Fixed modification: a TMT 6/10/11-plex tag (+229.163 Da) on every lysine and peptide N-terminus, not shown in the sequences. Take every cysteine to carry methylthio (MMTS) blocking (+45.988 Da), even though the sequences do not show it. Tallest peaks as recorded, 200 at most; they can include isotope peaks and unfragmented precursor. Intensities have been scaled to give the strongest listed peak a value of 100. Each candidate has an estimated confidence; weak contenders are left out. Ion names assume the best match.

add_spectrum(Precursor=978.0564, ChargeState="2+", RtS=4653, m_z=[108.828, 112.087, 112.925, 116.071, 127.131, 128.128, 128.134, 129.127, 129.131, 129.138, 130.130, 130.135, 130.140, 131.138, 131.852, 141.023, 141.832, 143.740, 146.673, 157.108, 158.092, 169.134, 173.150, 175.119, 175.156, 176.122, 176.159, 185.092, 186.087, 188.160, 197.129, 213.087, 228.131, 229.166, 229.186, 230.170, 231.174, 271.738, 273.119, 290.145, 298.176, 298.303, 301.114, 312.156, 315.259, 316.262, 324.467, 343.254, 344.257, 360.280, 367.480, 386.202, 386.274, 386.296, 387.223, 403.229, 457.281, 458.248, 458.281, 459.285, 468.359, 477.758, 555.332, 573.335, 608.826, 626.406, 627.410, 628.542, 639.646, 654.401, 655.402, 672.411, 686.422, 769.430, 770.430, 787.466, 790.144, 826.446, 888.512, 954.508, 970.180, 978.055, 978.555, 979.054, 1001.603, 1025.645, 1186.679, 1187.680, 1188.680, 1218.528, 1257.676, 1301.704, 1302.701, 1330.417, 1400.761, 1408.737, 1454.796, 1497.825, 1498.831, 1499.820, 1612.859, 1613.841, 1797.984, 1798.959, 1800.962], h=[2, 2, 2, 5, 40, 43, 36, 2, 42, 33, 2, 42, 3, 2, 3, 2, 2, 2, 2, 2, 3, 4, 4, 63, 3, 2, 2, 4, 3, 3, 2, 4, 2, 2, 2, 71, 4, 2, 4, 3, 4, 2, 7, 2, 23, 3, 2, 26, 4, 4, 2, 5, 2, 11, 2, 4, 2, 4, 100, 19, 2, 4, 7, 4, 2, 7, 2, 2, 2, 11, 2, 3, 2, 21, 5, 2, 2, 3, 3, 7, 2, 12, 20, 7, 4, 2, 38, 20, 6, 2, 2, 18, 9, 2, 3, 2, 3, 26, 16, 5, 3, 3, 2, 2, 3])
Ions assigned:
  175.119 y1
  290.145 y2
  403.229 y3
  573.335 y5
  686.422 y6
  787.466 y7
  888.512 y8
  1001.603 y9
  1186.679 y11
  1301.704 y12
  1400.761 y13
  1497.825 y14
  1612.859 y15
  343.254 b1
  458.281 b2
  555.332 b3
  654.401 b4
  769.430 b5
  826.446 b6
  954.508 b7
  157.108 y1-H2O
  158.092 y1-NH3
  273.119 y2-NH3
  386.202 y3-NH3
  315.259 a1
  626.406 a4
  978.055 precursor 2+
  169.134 PV-CO internal
  185.092 DP-CO internal
  186.087 GQ internal
  197.129 PV internal
  213.087 DP internal
  301.114 N[+0.9840]GQ internal
  312.156 DPV internal
  387.223 TTIA internal
  112.087 imm R-NH3
  230.170 cleaved tag
  127.131 tag reporter
  128.128 tag reporter
  128.134 tag reporter
  129.127 tag reporter
  129.131 tag reporter
  129.138 tag reporter
  130.130 tag reporter
  130.135 tag reporter
  130.140 tag reporter
  131.138 tag reporter
  176.122 y1 isotope
  231.174 cleaved tag isotope
  316.262 a1 isotope
  344.257 b1 isotope
  459.285 b2 isotope
  627.410 a4 isotope
  655.402 b4 isotope
  770.430 b5 isotope
  978.555 precursor 2+ isotope
  979.054 precursor 2+ 2nd isotope
  1187.680 y11 isotope
  1188.680 y11 2nd isotope
  1302.701 y12 isotope
  1498.831 y14 isotope
Leading candidate: IDPVN[+0.9840]GQITTIAVLDR
Confidence: very high
Modified residues: deamidation on N5; Precursor mass error: +2.3 ppm; Backbone bonds with an ion: 14 of 15; Species: Oryctolagus cuniculus; Order not fixed by the main ion series: A12-V13

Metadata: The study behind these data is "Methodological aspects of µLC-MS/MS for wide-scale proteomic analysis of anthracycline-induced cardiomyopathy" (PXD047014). Sample source (organism): Oryctolagus cuniculus. Sample details: strain: New Zealand White; material: left ventricular myocardium; tmt channels: daunorubicin-treated and saline control, 3 animals each. Proteolysis: trypsin. The measurements used Q Exactive as the mass spectrometer and HCD for fragmentation.